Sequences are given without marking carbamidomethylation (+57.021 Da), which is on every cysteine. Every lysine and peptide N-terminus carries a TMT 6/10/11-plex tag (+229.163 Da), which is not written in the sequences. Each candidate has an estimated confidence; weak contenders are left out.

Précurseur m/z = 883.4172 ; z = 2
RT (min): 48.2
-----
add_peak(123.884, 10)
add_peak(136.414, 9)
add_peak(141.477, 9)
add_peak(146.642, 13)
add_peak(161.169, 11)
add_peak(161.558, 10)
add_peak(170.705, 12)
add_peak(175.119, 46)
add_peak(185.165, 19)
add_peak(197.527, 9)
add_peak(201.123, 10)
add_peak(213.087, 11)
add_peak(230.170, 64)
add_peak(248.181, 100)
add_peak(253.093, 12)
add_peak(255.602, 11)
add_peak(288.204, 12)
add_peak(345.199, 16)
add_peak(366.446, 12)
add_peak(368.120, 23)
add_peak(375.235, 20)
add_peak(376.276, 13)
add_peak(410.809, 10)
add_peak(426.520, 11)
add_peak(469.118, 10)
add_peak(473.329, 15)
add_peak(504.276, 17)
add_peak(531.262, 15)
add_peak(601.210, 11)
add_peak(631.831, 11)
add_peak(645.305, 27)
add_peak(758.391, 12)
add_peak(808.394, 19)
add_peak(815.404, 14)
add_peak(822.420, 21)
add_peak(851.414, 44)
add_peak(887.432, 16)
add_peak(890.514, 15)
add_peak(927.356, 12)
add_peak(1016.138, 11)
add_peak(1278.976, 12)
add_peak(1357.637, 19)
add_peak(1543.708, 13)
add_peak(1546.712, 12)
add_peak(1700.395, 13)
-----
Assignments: 175.119 y1+ +R; 288.204 y2+ +L; 375.235 y3+ +S; 504.276 y4+ +E; 345.199 b1+ +D; 531.262 b3+ +GE; 645.305 b4+ +N; 758.391 b5+ +L; 887.432 b6+ +E; 815.404 y7-CH4SO+; 1357.637 y12-CH4SO+; 851.414 precursor-CH4SO++; 230.170 whole tag
Hits:
  DGENLENNM[+15.9949]ESLR (99%)
PTMs: oxidation on M9; Molecular formula: C67[13C]4H117N20[15N]O29S; Calculated mass: 1764.8151 Da; Precursor error: +2.7 ppm; Intensity explained: 40%; Backbone bonds with an ion: 9 of 12; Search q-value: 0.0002; Organism: Mus musculus; Stretches of unproven order: G2-E3, N7-M9

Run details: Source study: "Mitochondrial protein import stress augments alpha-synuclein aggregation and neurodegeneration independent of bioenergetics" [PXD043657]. Sampled organism(s): Mus musculus. Sample conditions: material: spinal cord, Triton X-100 insoluble fraction; extract: 0.5% Triton X-100 insoluble fraction. Digestion protease: trypsin. Instrument | Orbitrap Fusion Lumos.